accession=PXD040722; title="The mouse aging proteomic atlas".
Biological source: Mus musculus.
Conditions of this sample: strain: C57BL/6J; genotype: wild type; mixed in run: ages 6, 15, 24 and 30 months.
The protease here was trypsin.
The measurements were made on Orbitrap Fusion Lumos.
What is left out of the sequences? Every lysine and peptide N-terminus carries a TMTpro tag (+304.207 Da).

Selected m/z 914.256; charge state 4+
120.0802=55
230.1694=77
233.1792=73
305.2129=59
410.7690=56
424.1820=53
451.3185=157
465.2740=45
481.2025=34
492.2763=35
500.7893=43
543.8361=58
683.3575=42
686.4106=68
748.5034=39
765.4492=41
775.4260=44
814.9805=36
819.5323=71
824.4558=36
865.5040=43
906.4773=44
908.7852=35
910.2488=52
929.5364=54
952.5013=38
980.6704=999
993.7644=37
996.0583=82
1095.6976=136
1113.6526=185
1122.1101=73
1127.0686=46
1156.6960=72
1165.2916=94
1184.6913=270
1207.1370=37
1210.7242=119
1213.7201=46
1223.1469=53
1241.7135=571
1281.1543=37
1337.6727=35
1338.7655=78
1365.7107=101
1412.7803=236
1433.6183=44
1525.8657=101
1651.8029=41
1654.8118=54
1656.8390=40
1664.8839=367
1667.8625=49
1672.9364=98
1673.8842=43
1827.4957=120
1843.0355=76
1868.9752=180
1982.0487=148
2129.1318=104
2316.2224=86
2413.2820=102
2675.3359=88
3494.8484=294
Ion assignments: y1 451.3185, y3 980.6704, y4 1095.6976, y5 1210.7242, y7 1412.7803, y8 1525.8657, y9 1672.9364, y11 1843.0355, y15 2316.2224, y16 2413.2820, y16^2 1207.1370, b5 929.5364, b5^2 465.2740, b6^2 500.7893, b7 1113.6526, b8 1184.6913, b9 1241.7135, b10 1338.7655, b12^2 775.4260, b13 1664.8839, b14^2 906.4773, b15 1868.9752, b16 1982.0487, b17 2129.1318, b22^2 1337.6727, b3-NH3 686.4106, b6-NH3^2 492.2763, a8 1156.6960, a9 1213.7201, p^2 1827.4957, int PPND 424.1820, imm F 120.0802, whole tag 305.2129
Top candidate: ERIPEALAGPPNDFGLFLSDDDPKK - 0.98
Modifications: only the fixed ones | Molecular formula: C147[13C]21H264N34[15N]6O49 | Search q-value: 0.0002 | Protein: Talin-1 (Tln1, P26039) | Taxon: Mus musculus | Neutral mass: 3652.995 Da | Order not shown by the fragments: E1-E5, P11-N12, S19-D20, P23-K24